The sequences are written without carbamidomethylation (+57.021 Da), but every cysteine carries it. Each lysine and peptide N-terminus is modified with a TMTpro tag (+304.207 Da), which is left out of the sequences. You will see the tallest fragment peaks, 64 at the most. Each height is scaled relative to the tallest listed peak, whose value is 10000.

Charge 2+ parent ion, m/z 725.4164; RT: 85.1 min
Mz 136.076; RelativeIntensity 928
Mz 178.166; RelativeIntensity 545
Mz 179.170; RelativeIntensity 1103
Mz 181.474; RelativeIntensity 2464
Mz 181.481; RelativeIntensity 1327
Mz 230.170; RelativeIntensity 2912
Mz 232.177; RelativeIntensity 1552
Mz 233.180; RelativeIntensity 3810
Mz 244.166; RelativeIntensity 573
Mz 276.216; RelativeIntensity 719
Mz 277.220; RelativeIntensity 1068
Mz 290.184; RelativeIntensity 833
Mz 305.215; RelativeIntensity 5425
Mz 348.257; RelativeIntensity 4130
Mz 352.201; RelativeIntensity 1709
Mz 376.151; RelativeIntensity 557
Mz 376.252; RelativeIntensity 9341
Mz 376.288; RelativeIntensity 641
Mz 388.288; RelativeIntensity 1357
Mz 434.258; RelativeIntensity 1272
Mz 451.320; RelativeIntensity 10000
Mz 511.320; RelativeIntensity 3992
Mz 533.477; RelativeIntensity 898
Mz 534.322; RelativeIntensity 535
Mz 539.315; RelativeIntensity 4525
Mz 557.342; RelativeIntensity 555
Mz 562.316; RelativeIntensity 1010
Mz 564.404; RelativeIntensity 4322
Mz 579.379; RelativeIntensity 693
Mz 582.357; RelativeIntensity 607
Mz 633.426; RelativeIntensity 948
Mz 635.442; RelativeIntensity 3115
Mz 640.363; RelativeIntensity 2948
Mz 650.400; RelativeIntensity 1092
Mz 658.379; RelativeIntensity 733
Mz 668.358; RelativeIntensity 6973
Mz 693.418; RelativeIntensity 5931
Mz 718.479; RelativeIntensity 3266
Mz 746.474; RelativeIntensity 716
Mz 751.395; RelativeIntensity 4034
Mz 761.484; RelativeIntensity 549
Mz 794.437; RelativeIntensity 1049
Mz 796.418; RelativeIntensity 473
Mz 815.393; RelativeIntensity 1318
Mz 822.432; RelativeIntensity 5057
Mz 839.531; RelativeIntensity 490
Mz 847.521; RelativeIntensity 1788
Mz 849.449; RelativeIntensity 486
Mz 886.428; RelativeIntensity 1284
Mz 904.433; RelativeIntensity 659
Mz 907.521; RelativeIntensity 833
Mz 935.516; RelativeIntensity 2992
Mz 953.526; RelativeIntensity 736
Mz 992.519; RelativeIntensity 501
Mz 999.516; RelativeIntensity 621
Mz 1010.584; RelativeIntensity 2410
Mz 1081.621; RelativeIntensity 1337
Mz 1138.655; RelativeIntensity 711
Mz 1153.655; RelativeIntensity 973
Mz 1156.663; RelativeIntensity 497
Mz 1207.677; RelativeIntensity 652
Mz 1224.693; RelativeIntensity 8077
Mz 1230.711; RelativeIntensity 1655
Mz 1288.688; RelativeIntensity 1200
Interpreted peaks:
y1 +K	451.320
y2 +L	564.404
y3 +A	635.442
b1 +A	376.252
b2 +Y	539.315
b3 +E	668.358
b4 +M(+15.99)	815.393
b5 +A	886.428
b6 +L	999.516
y4-64	718.479
y5-64	847.521
y6-64	1010.584
b4-64	751.395
b5-64	822.432
b6-64	935.516
a1	348.257
a2	511.320
a3	640.363
parent-64^2	693.418
imm. Y	136.076
intact tag	305.215
Assignment: AYEM(+15.99)ALK
Certainty: almost certain
PTMs: oxidation on M4; Explained intensity: 62%; Backbone bonds with an ion: 6 of 6; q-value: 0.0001; Observed mass: 1448.818 Da

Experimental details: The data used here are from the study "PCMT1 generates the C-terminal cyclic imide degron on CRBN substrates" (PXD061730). Species listed for the study: Homo sapiens and Mus musculus. Experimental condition: run type: fraction series; material: hippocampus; tmt channels: wild type and Crbn knockout mice (4 each); fraction: 7. Enzyme used for proteolysis: trypsin. The spectra come from Orbitrap Eclipse, and fragmentation was by HCD.